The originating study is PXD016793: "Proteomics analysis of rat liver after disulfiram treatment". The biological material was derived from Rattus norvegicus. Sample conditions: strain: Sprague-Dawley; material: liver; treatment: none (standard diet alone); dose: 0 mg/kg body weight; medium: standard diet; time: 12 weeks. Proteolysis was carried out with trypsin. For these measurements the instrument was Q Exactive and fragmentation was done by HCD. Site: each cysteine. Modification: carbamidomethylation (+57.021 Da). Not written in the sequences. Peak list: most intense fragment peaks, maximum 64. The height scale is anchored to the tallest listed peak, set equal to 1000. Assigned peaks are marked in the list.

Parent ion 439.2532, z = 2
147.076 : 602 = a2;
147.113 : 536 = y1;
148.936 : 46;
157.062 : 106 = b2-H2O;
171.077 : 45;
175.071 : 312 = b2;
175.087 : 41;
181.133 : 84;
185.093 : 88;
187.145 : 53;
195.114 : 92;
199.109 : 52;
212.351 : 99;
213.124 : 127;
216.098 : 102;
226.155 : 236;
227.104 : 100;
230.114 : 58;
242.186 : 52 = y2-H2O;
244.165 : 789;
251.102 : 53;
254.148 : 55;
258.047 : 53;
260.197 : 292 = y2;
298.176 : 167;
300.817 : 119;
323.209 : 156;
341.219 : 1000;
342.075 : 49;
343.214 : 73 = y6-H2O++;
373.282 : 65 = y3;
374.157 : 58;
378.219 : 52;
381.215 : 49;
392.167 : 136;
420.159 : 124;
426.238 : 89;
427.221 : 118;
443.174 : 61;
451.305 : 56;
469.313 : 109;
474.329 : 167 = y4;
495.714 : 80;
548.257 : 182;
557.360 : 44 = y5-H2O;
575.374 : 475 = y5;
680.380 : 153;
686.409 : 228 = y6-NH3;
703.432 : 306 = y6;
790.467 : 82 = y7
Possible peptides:
#1 SSQTTLLK - 0.99
Modifications: none; Calculated monoisotopic mass: 876.4916 Da; Error: +0.2 ppm; Taxon: Rattus norvegicus; Observed mass: 876.492 Da